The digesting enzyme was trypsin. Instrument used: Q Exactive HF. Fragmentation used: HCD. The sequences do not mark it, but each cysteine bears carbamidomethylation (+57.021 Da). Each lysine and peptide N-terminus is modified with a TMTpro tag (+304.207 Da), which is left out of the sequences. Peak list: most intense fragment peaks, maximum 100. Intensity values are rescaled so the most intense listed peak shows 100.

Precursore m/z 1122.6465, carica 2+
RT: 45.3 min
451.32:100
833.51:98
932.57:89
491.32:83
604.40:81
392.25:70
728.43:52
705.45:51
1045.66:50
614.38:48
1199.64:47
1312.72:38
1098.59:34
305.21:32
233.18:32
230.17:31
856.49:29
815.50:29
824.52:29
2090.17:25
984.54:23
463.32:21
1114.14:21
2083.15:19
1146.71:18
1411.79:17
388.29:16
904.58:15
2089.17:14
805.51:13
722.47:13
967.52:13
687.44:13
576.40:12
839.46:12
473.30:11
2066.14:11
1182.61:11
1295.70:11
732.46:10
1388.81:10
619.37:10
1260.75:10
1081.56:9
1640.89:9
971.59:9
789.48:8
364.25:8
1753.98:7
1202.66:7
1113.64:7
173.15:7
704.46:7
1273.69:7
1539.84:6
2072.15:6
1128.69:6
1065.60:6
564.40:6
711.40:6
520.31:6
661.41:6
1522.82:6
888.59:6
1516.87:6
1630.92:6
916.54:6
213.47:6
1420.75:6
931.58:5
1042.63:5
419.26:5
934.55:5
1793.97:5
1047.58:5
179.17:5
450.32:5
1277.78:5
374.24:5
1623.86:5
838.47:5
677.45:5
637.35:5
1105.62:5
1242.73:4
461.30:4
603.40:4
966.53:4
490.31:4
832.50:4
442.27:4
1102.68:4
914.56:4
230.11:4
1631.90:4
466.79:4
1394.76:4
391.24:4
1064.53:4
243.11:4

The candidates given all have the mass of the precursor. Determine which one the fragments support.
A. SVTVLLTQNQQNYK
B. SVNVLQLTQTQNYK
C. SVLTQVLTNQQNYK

Answer: C (SVLTQVLTNQQNYK). Matched b and y fragment ions: 15 for A, 11 for B and 25 for C.

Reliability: confident, 99%
Fragment matches:
| m/z | ion |
|---|---|
| 230.11 | int. TQ |
| 243.11 | int. NQ |
| 305.21 | intact tag |
| 364.25 | a1 |
| 392.25 | b1 |
| 442.27 | int. VLTQ |
| 451.32 | y1 |
| 463.32 | a2 |
| 473.30 | b2-H2O |
| 491.32 | b2 |
| 576.40 | a3 |
| 604.40 | b3 |
| 614.38 | y2 |
| 677.45 | a4 |
| 687.44 | b4-H2O |
| 705.45 | b4 |
| 711.40 | y3-NH3 |
| 728.43 | y3 |
| 805.51 | a5 |
| 815.50 | b5-H2O |
| 833.51 | b5 |
| 838.47 | y4-H2O |
| 839.46 | y4-NH3 |
| 856.49 | y4 |
| 904.58 | a6 |
| 914.56 | b6-H2O |
| 932.57 | b6 |
| 967.52 | y5-NH3 |
| 984.54 | y5 |
| 1045.66 | b7 |
| 1081.56 | y6-NH3 |
| 1098.59 | y6 |
| 1113.64 | precursor-H2O++ |
| 1114.14 | precursor-NH3++ |
| 1128.69 | b8-H2O |
| 1146.71 | b8 |
| 1182.61 | y7-NH3 |
| 1199.64 | y7 |
| 1242.73 | b9-H2O |
| 1260.75 | b9 |
| 1295.70 | y8-NH3 |
| 1312.72 | y8 |
| 1388.81 | b10 |
| 1394.76 | y9-NH3 |
| 1411.79 | y9 |
| 1516.87 | b11 |
| 1522.82 | y10-NH3 |
| 1539.84 | y10 |
| 1623.86 | y11-NH3 |
| 1630.92 | b12 |
| 1640.89 | y11 |
| 1753.98 | y12 |
| 1793.97 | b13 |